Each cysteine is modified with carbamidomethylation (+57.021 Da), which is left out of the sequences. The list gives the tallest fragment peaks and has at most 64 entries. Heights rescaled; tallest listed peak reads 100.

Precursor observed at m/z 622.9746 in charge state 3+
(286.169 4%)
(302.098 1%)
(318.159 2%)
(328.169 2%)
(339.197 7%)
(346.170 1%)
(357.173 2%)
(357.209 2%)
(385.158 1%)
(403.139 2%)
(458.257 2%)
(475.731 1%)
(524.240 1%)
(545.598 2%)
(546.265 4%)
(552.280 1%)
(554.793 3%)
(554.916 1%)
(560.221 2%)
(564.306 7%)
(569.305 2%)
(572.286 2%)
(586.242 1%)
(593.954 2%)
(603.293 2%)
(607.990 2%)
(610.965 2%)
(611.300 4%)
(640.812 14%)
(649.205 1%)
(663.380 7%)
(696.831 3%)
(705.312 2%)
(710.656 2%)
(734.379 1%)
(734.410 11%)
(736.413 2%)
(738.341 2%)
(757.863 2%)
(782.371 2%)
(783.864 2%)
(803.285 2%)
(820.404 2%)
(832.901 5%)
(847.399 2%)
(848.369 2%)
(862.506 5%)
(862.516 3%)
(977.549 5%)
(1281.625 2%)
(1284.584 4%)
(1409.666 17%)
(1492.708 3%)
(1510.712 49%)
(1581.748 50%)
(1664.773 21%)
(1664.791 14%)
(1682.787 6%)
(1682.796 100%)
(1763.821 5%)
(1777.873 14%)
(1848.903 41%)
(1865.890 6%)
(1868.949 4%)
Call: ALTATEGDMDKAVEFLR
Conf.: 0.99
PTMs: none
Bond coverage: 11 of 16
Measured neutral mass: 1865.902 Da
Matched peaks: {"564.306": "y4", "663.380": "y5", "734.410": "y6", "862.516": "y7", "977.549": "y8", "554.793": "y9²⁺", "640.812": "y11²⁺", "1409.666": "y12", "1510.712": "y13", "1581.748": "y14", "1682.796": "y15", "286.169": "b3", "357.209": "b4", "458.257": "b5", "603.293": "y10-H2O²⁺", "696.831": "y12-NH3²⁺", "1492.708": "y13-H2O", "782.371": "y14-H2O²⁺", "1664.791": "y15-H2O", "832.901": "y15-H2O²⁺", "1777.873": "y16-H2O", "339.197": "b4-H2O", "302.098": "int EGD"}

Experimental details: Enzyme: trypsin.